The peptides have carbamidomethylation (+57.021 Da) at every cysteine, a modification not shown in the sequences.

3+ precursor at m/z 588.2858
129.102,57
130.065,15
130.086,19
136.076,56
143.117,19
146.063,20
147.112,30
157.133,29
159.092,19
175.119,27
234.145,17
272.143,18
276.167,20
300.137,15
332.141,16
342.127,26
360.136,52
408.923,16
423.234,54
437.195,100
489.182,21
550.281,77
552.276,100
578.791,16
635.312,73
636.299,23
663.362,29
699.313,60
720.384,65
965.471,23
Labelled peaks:
175.119,y1
272.143,a2
276.167,y2
300.137,b2
423.234,y3
437.195,b3
550.281,b4
552.276,y4
635.312,y5-CH4SO
663.362,b5
699.313,y5
720.384,b6
965.471,b8
Ranking: {"[+26.0157]-LCHLLGMNVM[+15.9949]EFTR": 0.90}
Modified residues: an acetaldehyde adduct on the N-terminus and oxidation on M10
Calculated monoisotopic mass: 1761.8365 Da
Matched intensity: 60%
Backbone bonds with an ion: 11 of 13
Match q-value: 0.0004
Protein: Myosin-10 (Myh10, Q61879)
Residues: 381-394
Measured neutral mass: 1761.836 Da

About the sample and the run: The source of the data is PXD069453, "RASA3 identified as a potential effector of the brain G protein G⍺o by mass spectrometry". Species of origin: Mus musculus. Experimental condition: material: whole brain lysate immunoprecipitate; treatment: anti-Gαo IP, GDP; dose: 100 µM nucleotide; extract: gel plug in-gel tryptic digest. The protein sample was treated with trypsin for digestion. Mass spectrometer: Q Exactive Plus.